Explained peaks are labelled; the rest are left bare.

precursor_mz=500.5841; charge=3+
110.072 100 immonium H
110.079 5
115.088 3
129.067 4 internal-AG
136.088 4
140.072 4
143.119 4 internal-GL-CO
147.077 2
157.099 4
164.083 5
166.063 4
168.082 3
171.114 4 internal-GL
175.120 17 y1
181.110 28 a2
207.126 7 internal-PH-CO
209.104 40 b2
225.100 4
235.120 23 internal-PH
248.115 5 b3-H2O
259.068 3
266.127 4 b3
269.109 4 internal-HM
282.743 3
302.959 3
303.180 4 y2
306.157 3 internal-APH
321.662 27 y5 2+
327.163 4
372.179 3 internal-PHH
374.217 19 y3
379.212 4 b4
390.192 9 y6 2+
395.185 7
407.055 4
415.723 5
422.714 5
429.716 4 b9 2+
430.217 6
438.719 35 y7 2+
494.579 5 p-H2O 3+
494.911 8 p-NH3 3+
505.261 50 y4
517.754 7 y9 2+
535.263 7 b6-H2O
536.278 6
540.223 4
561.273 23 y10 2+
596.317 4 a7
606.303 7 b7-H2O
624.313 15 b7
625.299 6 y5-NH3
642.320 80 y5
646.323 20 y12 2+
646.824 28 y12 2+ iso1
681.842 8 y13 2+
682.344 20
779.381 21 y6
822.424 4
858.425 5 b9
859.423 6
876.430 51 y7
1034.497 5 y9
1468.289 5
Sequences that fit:
1) HAGLSSAPHHMAQR (almost certain)
Modifications: none; Formula: C62H98N24O18S; Theoretical neutral mass: 1498.7212 Da; Precursor error: +6.2 ppm; Intensity explained: 85%; Cleavages seen: 12 of 13; Species: Homo sapiens; Residues whose order the peaks leave open: S6-A7

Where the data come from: Sampled organism(s): Homo sapiens. Fragmented by HCD.